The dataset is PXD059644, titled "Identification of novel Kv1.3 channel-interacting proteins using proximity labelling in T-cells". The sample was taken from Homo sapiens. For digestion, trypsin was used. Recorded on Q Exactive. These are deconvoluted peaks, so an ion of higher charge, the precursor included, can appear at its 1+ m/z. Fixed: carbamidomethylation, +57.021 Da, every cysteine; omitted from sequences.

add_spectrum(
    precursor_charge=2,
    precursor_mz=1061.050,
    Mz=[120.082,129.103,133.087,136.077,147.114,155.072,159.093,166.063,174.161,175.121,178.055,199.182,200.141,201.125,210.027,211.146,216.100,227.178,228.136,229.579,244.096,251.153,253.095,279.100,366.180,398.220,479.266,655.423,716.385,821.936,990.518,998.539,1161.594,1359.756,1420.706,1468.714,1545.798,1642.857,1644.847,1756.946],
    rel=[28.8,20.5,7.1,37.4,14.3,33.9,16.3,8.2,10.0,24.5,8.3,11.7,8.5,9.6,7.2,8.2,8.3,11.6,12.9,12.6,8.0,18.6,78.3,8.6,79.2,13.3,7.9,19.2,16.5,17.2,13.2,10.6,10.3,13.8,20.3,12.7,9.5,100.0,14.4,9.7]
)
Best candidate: DHILPPSSIYPSVLASGPDR
Certainty: fairly high
Chemical formula: C95H149N25O30
Calculated mass: 2120.0902 Da
Cleavages seen: 7 of 19
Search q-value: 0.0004
Source protein: Diacylglycerol kinase alpha (DGKA, P23743)
Taxon: Homo sapiens
Neutral mass: 2120.085 Da
Peak assignments:
  136.077 imm. Y
  175.121 y1
  199.182 internal IL-28
  201.125 internal SI
  211.146 internal LP
  216.100 internal ASG
  227.178 internal IL
  251.153 internal HI
  253.095 b2
  366.180 b3
  479.266 b4
  821.936 y16^2
  998.539 y10
  1161.594 y11
  1545.798 y15
  1642.857 y16